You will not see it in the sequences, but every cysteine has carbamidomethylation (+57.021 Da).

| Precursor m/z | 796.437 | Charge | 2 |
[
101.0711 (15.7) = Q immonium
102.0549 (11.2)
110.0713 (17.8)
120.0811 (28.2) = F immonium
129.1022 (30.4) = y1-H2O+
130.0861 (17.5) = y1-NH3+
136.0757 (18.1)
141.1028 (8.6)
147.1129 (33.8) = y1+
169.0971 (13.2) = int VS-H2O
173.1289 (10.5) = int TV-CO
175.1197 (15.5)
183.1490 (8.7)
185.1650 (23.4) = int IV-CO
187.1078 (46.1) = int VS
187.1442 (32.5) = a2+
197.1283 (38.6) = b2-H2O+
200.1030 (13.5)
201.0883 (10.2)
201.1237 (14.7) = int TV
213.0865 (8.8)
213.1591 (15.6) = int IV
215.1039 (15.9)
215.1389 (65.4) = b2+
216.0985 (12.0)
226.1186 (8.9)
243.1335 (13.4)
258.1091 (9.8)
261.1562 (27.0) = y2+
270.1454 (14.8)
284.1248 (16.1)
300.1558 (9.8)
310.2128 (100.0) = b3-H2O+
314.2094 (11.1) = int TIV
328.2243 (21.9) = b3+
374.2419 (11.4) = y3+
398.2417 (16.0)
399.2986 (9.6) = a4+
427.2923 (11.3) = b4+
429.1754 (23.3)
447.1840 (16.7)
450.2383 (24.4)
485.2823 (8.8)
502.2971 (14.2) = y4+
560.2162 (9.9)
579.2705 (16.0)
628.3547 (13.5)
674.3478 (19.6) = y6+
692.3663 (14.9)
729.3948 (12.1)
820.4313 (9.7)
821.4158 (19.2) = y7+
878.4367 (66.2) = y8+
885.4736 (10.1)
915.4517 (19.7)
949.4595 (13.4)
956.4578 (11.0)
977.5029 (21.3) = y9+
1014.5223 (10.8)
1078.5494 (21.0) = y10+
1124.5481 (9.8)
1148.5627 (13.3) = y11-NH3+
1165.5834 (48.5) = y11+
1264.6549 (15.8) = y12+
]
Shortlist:
1) LTIVSTVGFGDQINK - secure, 99%
Elemental formula: C71H118N18O23; Calculated mass: 1590.8617 Da; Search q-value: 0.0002

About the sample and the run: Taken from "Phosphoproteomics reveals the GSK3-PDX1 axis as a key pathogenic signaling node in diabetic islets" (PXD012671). Species listed for the study: Homo sapiens and Mus musculus. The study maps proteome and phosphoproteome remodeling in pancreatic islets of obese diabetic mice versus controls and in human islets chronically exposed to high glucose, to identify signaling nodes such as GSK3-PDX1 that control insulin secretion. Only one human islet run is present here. Digestion protease: trypsin. Acquisition: HCD on Q Exactive.